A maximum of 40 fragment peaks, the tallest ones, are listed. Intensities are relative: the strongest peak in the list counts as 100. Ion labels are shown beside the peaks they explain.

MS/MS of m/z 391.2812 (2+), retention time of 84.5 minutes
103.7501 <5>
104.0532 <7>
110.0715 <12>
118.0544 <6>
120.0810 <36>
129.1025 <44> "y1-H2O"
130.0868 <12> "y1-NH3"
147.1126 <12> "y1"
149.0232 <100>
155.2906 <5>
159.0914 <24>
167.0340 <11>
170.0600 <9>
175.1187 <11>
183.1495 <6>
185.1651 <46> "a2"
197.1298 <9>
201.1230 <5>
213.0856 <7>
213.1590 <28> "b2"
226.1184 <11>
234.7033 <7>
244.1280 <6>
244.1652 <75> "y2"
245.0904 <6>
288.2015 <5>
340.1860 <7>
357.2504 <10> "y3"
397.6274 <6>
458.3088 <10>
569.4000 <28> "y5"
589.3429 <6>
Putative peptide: VLLVLPK
Conf.: firm, 98%
PTMs: none; Theoretical neutral mass: 780.5473 Da; Cleavages seen: 4 of 6; Stretches of unproven order: V1-L2, L3-V4

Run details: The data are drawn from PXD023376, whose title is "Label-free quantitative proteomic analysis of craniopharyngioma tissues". The specimen is from Homo sapiens. The sample: material: tumor tissue; clinical group: papillary craniopharyngioma. The proteins underwent trypsin digestion. The fragmentation method was HCD, and the measurements were made on Q Exactive Plus.